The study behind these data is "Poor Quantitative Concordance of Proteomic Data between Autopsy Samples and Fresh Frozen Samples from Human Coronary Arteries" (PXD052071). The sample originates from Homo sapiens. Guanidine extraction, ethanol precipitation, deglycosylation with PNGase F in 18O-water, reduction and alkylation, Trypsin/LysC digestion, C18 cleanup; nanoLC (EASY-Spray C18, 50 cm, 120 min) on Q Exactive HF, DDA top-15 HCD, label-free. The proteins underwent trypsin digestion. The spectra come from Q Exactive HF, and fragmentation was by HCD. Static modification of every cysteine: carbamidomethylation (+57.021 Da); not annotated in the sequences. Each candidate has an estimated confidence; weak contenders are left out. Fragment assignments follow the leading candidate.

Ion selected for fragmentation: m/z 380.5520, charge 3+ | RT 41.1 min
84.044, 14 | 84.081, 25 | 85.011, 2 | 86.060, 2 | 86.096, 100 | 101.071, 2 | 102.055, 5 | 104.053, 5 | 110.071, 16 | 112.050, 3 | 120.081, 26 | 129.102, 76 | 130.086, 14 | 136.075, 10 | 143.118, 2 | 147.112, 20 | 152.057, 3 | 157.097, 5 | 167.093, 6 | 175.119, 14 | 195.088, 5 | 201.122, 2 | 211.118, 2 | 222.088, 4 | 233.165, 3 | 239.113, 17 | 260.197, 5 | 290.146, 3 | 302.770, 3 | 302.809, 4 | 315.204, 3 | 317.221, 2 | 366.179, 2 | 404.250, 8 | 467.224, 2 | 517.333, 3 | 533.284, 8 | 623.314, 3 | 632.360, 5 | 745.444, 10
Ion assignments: 84.081 imm K-17 | 86.096 imm L/I | 110.071 imm H | 129.102 a2 | 130.086 y1-17 | 147.112 y1 | 157.097 b2 | 201.122 int. VT | 211.118 int. TH-28 | 239.113 int. TH | 260.197 y2 | 317.221 y3 | 366.179 int. HLN[Deamidated] | 404.250 y4 | 467.224 int. THLN[Deamidated] | 517.333 y5 | 623.314 b6 | 632.360 y6 | 745.444 y7
First choice: GVTHLN[Deamidated]ISGLK - confident, 99%
PTMs: deamidation on N6 | Formula: C50H86N14O16 | Theoretical neutral mass: 1138.6346 Da | Mass error: -0.4 ppm | Share of listed intensity explained: 71%